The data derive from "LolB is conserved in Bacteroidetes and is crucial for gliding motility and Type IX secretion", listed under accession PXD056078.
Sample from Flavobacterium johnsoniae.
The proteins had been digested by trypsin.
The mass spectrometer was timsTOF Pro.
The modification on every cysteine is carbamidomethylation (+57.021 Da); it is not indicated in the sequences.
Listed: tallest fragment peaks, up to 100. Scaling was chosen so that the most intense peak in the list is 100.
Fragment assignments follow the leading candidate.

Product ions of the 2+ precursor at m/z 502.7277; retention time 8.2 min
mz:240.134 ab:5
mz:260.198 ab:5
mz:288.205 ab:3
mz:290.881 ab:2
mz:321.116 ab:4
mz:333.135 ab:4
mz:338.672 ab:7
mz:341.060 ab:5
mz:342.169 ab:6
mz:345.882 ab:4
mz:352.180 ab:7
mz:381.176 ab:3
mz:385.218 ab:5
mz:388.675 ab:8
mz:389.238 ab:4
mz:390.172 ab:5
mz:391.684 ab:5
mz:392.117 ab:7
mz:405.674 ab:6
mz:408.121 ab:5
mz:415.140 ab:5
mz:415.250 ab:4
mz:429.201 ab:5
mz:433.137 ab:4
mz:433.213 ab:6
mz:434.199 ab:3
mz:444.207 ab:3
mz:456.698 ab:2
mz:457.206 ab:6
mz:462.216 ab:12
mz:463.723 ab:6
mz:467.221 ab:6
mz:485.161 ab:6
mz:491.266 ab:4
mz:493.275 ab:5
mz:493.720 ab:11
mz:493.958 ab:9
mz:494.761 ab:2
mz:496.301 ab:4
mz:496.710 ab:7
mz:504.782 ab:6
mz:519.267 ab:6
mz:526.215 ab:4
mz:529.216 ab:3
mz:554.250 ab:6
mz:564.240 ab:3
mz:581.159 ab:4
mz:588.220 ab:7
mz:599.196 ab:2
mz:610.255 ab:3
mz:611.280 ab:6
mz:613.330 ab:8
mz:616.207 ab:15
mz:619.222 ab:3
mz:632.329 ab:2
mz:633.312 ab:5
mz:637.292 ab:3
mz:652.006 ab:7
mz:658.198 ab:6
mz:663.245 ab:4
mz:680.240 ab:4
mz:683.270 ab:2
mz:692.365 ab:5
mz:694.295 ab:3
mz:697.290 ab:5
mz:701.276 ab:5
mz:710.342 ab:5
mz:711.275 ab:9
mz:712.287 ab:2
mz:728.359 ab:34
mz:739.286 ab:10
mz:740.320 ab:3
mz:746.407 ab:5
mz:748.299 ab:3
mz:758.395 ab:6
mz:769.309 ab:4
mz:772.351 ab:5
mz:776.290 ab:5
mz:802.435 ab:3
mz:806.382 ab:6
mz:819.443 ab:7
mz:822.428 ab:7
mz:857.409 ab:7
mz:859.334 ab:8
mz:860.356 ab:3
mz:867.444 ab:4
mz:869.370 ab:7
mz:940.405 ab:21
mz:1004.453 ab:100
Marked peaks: 389.238 (y3), 392.117 (b3), 429.201 (y7++), 493.720 (prec-H2O++), 613.330 (y5), 616.207 (b5), 710.342 (y6-H2O), 711.275 (b6-H2O), 728.359 (y6), 857.409 (y7)
Likeliest peptide: M(ox)EDHSLEK (prob. 0.80)